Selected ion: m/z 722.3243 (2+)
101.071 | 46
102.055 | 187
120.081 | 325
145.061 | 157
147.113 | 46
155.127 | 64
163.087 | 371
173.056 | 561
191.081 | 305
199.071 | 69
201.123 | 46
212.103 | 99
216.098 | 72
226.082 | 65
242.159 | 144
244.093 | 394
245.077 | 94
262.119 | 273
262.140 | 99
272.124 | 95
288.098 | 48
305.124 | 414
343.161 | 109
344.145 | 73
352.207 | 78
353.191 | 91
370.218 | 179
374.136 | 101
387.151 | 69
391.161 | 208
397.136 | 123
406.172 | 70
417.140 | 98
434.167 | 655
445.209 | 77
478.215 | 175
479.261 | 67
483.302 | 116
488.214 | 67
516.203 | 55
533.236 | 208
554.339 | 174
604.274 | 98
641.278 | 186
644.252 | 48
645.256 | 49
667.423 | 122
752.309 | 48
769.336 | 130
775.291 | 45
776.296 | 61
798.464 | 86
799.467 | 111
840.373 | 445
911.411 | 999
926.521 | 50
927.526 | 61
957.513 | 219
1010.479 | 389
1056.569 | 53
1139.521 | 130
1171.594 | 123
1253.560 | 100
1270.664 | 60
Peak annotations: 147.113 is y1; 262.140 is y2; 478.215 is y4; 641.278 is y5; 769.336 is y6; 840.373 is y7; 911.411 is y8; 1010.479 is y9; 1139.521 is y10; 1253.560 is y11; 191.081 is b1; 305.124 is b2; 434.167 is b3; 533.236 is b4; 604.274 is b5; 752.309 is y6-NH3; 288.098 is b2-NH3; 417.140 is b3-NH3; 163.087 is a1; 406.172 is a3; 216.098 is int NE-CO; 226.082 is int NE-H2O; 244.093 is int NE; 245.077 is int ED; 343.161 is int NEV; 101.071 is immonium Q; 102.055 is immonium E; 120.081 is immonium F
Likeliest peptide: [Carbamyl]-FNEVAAQYSEDK [almost certain]
Monoisotopic mass: 1442.6314 Da; Species: Homo sapiens; Observed mass: 1442.634 Da

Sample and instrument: The analysed material came from Homo sapiens. Recorded for this sample: material: cells; strain: 143B.TK- and its rho0 derivative (mixed); method: SILAC labelling, Q Exactive; silac mix: rho0 cells versus parental 143B.TK- cells. Proteins were subjected to digestion with trypsin. Peptides were fragmented with HCD.